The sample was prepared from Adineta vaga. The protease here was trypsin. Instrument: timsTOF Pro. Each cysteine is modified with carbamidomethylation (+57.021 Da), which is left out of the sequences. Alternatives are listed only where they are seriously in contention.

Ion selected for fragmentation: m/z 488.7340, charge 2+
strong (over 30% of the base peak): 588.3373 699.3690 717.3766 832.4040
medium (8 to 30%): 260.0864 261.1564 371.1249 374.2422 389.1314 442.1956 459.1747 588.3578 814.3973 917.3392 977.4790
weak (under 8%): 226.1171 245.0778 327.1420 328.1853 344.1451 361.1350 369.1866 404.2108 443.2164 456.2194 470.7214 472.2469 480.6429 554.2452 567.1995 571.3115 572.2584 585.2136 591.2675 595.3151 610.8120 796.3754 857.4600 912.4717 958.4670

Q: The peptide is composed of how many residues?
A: 9 residues.

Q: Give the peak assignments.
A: 261.1564 = y2; 374.2422 = y3; 588.3373 = y5; 717.3766 = y6; 832.4040 = y7; 260.0864 = b3; 389.1314 = b4; 472.2469 = y4-NH3; 571.3115 = y5-NH3; 699.3690 = y6-H2O; 814.3973 = y7-H2O; 371.1249 = b4-H2O; 585.2136 = b6-H2O; 361.1350 = a4; 245.0778 = DE internal; 328.1853 = VDL internal; 344.1451 = DEV internal; 459.1747 = DEVD internal

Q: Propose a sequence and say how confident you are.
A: GSDEVDLNK 0.99

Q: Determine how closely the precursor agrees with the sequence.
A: Against the calculated m/z of 488.7327, the error is +2.6 ppm.